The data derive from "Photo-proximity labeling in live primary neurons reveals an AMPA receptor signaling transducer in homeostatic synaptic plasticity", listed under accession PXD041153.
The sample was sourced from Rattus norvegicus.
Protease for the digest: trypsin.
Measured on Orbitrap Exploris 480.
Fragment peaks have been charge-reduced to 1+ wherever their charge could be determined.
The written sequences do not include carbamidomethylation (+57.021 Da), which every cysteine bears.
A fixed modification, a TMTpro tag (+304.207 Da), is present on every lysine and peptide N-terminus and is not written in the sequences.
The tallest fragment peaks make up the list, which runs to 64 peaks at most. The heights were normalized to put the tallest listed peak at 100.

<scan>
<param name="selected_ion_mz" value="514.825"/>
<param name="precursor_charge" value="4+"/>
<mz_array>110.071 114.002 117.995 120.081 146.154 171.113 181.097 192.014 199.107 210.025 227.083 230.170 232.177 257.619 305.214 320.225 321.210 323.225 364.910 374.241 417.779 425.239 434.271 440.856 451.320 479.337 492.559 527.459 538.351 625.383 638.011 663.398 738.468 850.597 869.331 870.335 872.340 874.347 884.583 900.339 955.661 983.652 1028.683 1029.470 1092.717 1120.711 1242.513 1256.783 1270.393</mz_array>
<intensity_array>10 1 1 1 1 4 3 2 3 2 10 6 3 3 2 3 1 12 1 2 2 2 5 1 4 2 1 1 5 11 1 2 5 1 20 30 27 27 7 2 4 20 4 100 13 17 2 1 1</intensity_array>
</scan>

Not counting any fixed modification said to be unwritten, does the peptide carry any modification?
No, none.

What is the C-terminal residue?
Lysine, i.e. K.

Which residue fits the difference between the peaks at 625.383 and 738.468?
The observed gap, 113.085, agrees with the residue mass of leucine or isoleucine (L/I), 113.084.

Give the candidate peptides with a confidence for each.
KFVHPTLSSK
Certainty: confident, 99%
Alternatives: none

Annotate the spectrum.
- b3, 983.652
- b4, 1120.711
- a4, 1092.717
- y3, 625.383
- Imm-H, 110.071
- b2, 884.583
- y2, 538.351
- y4, 738.468
- a3, 955.661
- y1, 451.320
- whole tag, 305.214
- b4^3, 374.241
- Imm-F, 120.081

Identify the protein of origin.
Receptor expression-enhancing protein (Reep1, A0A8I6AG42), residues 90 to 99.

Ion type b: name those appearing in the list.
b2, b3 and b4.

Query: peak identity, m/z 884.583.
The peak at m/z 884.583 is the ion b2, which here means the first 2 residues (KF), charge 1+.

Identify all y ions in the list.
y1, y2, y3 and y4.